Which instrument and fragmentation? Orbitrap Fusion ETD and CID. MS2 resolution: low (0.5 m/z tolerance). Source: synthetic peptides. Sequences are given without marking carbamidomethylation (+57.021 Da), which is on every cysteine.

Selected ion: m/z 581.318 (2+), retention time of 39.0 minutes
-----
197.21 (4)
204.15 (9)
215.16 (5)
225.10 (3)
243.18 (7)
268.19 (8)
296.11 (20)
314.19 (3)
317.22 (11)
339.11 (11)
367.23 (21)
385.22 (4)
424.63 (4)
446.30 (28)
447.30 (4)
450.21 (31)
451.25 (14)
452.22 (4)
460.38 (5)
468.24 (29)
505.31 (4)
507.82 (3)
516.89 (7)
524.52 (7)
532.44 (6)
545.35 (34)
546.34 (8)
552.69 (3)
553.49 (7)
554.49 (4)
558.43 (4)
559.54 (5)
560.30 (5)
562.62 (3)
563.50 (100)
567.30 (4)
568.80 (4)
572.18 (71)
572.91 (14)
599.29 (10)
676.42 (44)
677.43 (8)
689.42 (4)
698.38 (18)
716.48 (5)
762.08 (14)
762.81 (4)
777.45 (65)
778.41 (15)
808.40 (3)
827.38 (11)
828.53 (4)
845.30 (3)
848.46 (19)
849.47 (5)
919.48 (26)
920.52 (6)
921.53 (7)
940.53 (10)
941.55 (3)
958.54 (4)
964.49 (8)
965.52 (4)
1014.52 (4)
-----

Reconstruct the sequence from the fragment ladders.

Precursor (2+) at m/z 581.318: neutral mass 1160.621 Da.

The y series is read from the C-terminus and starts from water plus a proton (19.018):
y2 204.15: +185.13 = a gap consistent with A + N, or G + K/Q
y3 317.22: +113.07 = L/I
y4 446.30: +129.08 = E
y5 545.35: +99.05 = V
y6 676.42: +131.07 = M
y7 777.45: +101.03 = T
y8 848.46: +71.01 = A
y9 919.48: +71.02 = A
The gap from the last y ion to the whole peptide (MH+) is 242.15, which corresponds to a gap consistent with E + L/I, or K/Q + N

b ladder, starting at 1.007 for a proton, read from the N-terminus:
b2 243.18: +242.17 = a gap consistent with E + L/I, or K/Q + N
b3 314.19: +71.01 = A
b4 385.22: +71.03 = A
b ion 716.48: +331.26 = a gap, left open
b ion 958.54: +242.06 = a gap consistent with E + L/I, or K/Q + N
Last b ion to MH+ minus water: 185.08 = a gap consistent with A + N, or G + K/Q

Putting the steps together: <242.17>AATMVEL<185.13>. This is not a full sequence. Any L could be I.

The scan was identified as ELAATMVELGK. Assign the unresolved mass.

Gap 242.17 -> EL (242.127)
Gap 185.13 -> GK (185.116)
The peptide's calculated mass is 1160.611 Da.

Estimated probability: 99%
What each peak is: 204.15 y2; 215.16 a2; 225.10 b2-H2O; 243.18 b2; 296.11 b3-H2O; 314.19 b3; 317.22 y3; 367.23 b4-H2O; 385.22 b4; 446.30 y4; 447.30 y4 M+1; 460.38 y9++; 468.24 b5-H2O; 516.89 y10++; 545.35 y5; 546.34 y5 M+1; 572.18 precursor-H2O++; 599.29 b6-H2O; 676.42 y6; 677.43 y6 M+1; 698.38 b7-H2O; 716.48 b7; 777.45 y7; 778.41 y7 M+1; 827.38 b8-H2O; 828.53 b8-H2O M+1; 848.46 y8; 849.47 y8 M+1; 919.48 y9; 920.52 y9 M+1; 940.53 b9-H2O; 941.55 b9-H2O M+1; 958.54 b9; 1014.52 y10-H2O